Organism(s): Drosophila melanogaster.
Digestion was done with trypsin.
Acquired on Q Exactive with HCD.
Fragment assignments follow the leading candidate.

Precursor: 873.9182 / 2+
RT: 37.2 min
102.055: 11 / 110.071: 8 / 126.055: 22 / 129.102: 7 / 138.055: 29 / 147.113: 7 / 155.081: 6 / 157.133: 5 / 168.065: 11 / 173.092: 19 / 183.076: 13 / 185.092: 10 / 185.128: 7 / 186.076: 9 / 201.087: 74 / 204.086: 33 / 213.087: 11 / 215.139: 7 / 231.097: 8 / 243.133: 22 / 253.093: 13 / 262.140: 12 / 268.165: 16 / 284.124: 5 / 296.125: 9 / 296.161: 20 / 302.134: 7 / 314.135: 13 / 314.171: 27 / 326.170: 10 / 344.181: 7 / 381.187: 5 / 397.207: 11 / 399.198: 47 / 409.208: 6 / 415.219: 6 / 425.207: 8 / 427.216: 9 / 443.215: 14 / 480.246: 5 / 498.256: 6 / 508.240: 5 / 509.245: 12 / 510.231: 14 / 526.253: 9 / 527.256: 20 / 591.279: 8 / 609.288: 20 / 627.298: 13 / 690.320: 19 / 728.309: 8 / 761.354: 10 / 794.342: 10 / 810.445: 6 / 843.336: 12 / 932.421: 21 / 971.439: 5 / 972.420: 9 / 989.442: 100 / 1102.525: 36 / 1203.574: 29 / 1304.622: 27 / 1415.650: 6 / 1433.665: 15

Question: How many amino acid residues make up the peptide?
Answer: The peptide is 16 residues long.

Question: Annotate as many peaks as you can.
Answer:
147.113,y1
262.140,y2
399.198,y3
527.256,y4
690.320,y5
761.354,y6
932.421,y8
989.442,y9
1102.525,y10
1203.574,y11
1304.622,y12
1433.665,y13
201.087,b2
314.171,b3
443.215,b4
129.102,y1-H2O
381.187,y3-H2O
509.245,y4-H2O
510.231,y4-NH3
971.439,y9-H2O
972.420,y9-NH3
1415.650,y13-H2O
183.076,b2-H2O
296.161,b3-H2O
425.207,b4-H2O
526.253,b5-H2O
627.298,b6-H2O
102.055,a1
173.092,a2
415.219,a4
157.133,internal AI-CO
185.128,internal AI
213.087,internal ET-H2O
215.139,internal TI
231.097,internal ET
243.133,internal IE
253.093,internal HD
326.170,internal IET-H2O
344.181,internal IET
110.071,Imm-H

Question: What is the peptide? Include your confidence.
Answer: EAIETTIGGNAYQHDK
Confidence: high

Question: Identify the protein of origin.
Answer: Dynein light chain Tctex-type (Dlc90F, Q94524), residues 21 to 36.

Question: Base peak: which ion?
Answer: The peak at m/z 989.442 is y9: the last 9 residues (GGNAYQHDK), charge 1+.

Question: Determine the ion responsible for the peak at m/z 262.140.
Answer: For m/z 262.140, the assignment is y2: the last 2 residues (DK), charge 1+.